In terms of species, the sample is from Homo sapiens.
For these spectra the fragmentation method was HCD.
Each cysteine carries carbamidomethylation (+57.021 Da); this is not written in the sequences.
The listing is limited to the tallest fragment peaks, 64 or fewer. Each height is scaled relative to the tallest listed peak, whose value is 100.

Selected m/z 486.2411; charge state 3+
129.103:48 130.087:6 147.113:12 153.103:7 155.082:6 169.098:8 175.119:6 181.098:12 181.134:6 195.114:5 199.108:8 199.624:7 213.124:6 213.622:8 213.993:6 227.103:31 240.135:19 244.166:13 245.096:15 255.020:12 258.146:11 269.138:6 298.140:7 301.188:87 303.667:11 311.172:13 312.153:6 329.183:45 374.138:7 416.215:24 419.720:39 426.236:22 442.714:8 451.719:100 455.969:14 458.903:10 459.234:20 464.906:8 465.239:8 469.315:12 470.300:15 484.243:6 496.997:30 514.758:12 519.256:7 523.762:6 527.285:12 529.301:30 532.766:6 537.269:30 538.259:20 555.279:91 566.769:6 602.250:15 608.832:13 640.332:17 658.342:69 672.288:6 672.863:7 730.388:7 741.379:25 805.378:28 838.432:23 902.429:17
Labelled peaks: 147.11 -> y1 | 244.17 -> y2 | 301.19 -> y3 | 416.22 -> y4 | 529.30 -> y5 | 658.34 -> y6 | 805.38 -> y7 | 902.43 -> y8 | 451.72 -> y8++ | 258.15 -> b2 | 329.18 -> b3 | 426.24 -> b4 | 213.62 -> b4++ | 555.28 -> b5 | 129.10 -> y1-H2O | 130.09 -> y1-NH3 | 640.33 -> y6-H2O | 741.38 -> y7-CH4SO | 838.43 -> y8-CH4SO | 419.72 -> y8-CH4SO++ | 442.71 -> y8-H2O++ | 240.14 -> b2-H2O | 311.17 -> b3-H2O | 312.15 -> b3-NH3 | 537.27 -> b5-H2O | 269.14 -> b5-H2O++ | 527.29 -> a5 | 464.91 -> p-CH4SO+++ | 155.08 -> int(GP) | 169.10 -> int(AP) | 199.11 -> int(PE-CO) | 227.10 -> int(PE) | 245.10 -> int(PM(ox)) | 298.14 -> int(EAP) | 374.14 -> int(EPM(ox)) | 602.25 -> int(PM(ox)ELD) | 465.24 -> p-CH4SO+++ isotope
Peptide call: KEAPEPM(ox)ELDGPK
P(correct): 0.99
Error: +6.8 ppm
Intensity explained: 77%
Bonds covered: 11 of 12
Species: Homo sapiens
Measured neutral mass: 1455.701 Da
Order not shown by the fragments: K1-E2